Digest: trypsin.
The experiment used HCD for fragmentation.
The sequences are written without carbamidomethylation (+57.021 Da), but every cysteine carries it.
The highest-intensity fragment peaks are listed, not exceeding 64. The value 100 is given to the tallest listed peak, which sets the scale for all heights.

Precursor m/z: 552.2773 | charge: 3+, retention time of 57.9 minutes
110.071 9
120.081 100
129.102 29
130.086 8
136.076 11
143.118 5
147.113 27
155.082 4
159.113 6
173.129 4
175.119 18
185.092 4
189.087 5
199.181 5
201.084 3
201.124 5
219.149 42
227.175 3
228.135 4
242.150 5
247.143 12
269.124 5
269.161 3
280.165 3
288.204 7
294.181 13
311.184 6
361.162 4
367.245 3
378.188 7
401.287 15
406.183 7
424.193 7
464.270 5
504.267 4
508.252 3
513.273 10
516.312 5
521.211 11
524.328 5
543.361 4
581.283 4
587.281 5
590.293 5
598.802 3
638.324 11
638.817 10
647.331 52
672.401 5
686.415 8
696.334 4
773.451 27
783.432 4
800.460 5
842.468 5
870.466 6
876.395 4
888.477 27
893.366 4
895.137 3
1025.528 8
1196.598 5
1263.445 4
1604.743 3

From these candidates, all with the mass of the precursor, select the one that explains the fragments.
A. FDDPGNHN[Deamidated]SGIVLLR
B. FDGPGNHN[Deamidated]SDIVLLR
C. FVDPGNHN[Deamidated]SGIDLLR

Selected: C, FVDPGNHN[Deamidated]SGIDLLR.

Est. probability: 99%
What each peak is: imm(H) (110.071) | imm(F) (120.081) | int. PG (155.082) | y1 (175.119) | int. LL-CO (199.181) | a2 (219.149) | int. LL (227.175) | b2 (247.143) | int. PGN (269.124) | y2 (288.204) | y3 (401.287) | int. PGNH (406.183) | y9-H2O(2+) (504.267) | y9(2+) (513.273) | y4 (516.312) | int. PGNHN[Deamidated] (521.211) | y11-NH3(2+) (590.293) | y11(2+) (598.802) | y12-H2O(2+) (638.324) | y12-NH3(2+) (638.817) | y12(2+) (647.331) | y6 (686.415) | y13-NH3(2+) (696.334) | y7 (773.451) | y8-H2O (870.466) | y8 (888.477) | y9 (1025.528) | y11 (1196.598)